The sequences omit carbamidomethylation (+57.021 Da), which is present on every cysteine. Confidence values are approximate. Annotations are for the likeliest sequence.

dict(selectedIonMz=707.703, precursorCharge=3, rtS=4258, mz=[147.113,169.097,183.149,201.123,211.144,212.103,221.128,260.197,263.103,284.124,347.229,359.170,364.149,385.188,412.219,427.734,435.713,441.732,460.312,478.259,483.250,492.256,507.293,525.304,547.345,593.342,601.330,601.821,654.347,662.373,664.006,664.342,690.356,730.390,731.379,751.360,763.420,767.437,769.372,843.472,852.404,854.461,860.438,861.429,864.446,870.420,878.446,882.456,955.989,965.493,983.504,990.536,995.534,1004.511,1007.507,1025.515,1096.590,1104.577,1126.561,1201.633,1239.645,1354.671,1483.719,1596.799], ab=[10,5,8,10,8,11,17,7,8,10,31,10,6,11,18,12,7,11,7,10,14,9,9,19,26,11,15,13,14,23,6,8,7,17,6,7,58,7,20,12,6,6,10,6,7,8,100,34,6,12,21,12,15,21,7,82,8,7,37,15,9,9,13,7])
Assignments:
  147.113 y(1)
  260.197 y(2)
  347.229 y(3)
  460.312 y(4)
  547.345 y(5)
  662.373 y(6)
  763.420 y(7)
  878.446 y(8)
  1025.515 y(9)
  1126.561 y(10)
  1239.645 y(11)
  1354.671 y(12)
  1483.719 y(13)
  1596.799 y(14)
  955.989 y(17)++
  1004.511 y(18)++
  211.144 b(2)
  525.304 b(5)
  882.456 b(8)
  441.732 b(8)++
  995.534 b(9)
  1096.590 b(10)
  860.438 y(8)-H2O
  1007.507 y(9)-H2O
  507.293 b(5)-H2O
  864.446 b(8)-H2O
  183.149 a(2)
  854.461 a(8)
  169.097 internal PA
  201.123 internal SI
  263.103 internal FD
  284.124 internal PAD
  364.149 internal TFD
  412.219 internal PADK
  654.347 internal PADKIE
Assignment: IPADKIEDLTFDTDSISIK
ID confidence: firm, 99%
Explained intensity: 67% | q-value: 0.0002 | Protein's organism: Segatella baroniae | Order not shown by the fragments: A3-K5
Likely also present: VIPNFIQQVAER/2 at m/z 707.39, with y(7) 843.472, y(8) 990.536, y(9) 1104.577, y(10) 1201.633

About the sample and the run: The analysed material came from Segatella baroniae B14. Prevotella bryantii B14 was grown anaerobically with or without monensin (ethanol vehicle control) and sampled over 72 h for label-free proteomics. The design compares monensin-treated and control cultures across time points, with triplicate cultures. Sample details: strain: B14; material: cells; medium: M2-B. Enzyme used for proteolysis: trypsin. Setup: Q Exactive HF, HCD.